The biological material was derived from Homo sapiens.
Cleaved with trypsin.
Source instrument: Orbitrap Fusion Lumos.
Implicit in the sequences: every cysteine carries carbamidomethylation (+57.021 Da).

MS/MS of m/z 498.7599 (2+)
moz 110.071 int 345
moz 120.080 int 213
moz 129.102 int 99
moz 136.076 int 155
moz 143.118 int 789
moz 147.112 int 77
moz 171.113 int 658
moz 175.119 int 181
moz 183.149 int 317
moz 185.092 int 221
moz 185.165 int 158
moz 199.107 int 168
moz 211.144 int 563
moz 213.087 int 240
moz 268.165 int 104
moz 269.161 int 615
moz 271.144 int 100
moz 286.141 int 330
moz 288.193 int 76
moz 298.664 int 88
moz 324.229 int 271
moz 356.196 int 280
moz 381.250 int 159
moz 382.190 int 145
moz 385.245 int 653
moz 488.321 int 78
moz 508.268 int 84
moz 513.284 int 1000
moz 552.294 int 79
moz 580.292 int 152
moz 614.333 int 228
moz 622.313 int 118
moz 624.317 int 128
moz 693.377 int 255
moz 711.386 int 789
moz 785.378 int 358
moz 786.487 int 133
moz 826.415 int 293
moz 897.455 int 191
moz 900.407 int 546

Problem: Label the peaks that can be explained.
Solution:
110.07	immonium H
120.08	immonium F
143.12	a2
171.11	b2
185.09	internal-DP-CO
199.11	internal-PT
213.09	internal-DP
269.16	y2
286.14	b3
298.66	y5-H2O++
356.20	y6++
382.19	internal-PFH
513.28	y4
580.29	internal-PTPFH
614.33	y5
693.38	y6-H2O
711.39	y6
826.42	y7
897.46	y8

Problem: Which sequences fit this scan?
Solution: VADPTPFHI
Confidence: near certain, 99%